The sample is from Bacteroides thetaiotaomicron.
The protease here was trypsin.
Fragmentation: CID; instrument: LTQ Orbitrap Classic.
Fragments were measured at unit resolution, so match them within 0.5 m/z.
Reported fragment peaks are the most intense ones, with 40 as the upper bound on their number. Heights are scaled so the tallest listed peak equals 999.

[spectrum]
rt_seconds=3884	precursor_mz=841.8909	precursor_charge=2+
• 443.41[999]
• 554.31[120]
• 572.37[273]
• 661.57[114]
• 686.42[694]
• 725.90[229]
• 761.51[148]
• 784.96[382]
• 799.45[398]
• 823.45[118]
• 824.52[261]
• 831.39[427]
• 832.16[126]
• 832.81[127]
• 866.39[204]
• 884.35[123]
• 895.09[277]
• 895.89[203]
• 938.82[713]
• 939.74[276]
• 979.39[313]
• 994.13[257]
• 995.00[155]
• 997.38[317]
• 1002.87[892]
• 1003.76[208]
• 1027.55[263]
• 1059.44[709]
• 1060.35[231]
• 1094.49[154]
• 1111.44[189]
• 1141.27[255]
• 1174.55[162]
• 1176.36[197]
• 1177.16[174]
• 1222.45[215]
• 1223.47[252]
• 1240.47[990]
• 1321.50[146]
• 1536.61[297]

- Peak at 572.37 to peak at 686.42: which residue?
  The gap amounts to 114.05; the matching residue is asparagine (N) at residue mass 114.04.

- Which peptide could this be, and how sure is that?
  TMEFM[Oxidation]DLLNEPAQK
Reliability: 99%

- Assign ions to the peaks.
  {"443.41": "y4", "554.31": "y5-H2O", "572.37": "y5", "661.57": "y11^2+", "686.42": "y6", "725.90": "y12^2+", "799.45": "y7", "832.81": "p-H2O^2+", "866.39": "b7-H2O", "884.35": "b7", "979.39": "b8-H2O", "997.38": "b8", "1027.55": "y9", "1094.49": "b9-NH3", "1111.44": "b9", "1174.55": "y10", "1222.45": "b10-H2O", "1223.47": "b10-NH3", "1240.47": "b10", "1321.50": "y11", "1536.61": "b13"}

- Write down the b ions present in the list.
  b7, b8, b9, b10 and b13.

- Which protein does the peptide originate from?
  Biopolymer transporter ExbB (tolQ_1, A0A0P0F9W5), residues 226 to 239.